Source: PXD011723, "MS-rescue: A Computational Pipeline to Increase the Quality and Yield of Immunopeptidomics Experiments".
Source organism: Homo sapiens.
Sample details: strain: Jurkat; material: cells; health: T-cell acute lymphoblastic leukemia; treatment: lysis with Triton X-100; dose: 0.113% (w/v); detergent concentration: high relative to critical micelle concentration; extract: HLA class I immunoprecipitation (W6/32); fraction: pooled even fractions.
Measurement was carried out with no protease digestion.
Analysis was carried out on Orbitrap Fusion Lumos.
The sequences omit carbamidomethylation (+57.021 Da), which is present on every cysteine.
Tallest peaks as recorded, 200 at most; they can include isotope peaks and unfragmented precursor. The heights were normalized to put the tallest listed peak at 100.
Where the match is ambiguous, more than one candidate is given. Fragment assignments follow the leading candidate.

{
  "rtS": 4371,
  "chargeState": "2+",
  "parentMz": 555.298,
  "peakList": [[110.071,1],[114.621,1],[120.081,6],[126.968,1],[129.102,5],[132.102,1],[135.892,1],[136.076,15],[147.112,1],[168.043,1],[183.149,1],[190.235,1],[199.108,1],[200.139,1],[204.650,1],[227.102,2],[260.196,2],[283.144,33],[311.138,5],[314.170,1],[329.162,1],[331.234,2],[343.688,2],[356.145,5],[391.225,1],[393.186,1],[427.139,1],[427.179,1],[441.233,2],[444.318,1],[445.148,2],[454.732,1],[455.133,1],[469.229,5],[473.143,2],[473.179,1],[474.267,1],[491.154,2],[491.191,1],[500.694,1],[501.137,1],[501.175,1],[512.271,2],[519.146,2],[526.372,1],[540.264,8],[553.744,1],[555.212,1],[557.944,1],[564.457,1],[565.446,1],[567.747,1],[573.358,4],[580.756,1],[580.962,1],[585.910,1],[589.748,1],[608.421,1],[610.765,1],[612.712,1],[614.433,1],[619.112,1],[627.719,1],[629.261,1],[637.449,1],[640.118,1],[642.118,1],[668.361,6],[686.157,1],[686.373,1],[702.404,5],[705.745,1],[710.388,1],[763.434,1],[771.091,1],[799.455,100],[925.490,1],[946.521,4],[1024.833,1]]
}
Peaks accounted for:
120.081  imm(F)
132.102  y_1
136.076  imm(Y)
199.108  int. PE-CO
200.139  int. AK
227.102  int. PE
260.196  y_2
283.144  a_2
311.138  b_2
314.170  int. EIA
331.234  y_3
356.145  int. PEE
391.225  y_7-H2O 2+
444.318  y_4
469.229  int. PEEI
540.264  int. PEEIA
573.358  y_5
668.361  int. PEEIAK
702.404  y_6
799.455  y_7
946.521  y_8
Matches:
1. YFPEEIAKL (confidence 99%)
PTMs: none; Elemental formula: C54H80N10O15; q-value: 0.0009; Protein match: Membrane-bound transcription factor site-1 protease (MBTPS1, Q14703); Organism: Homo sapiens; Observed mass: 1108.581 Da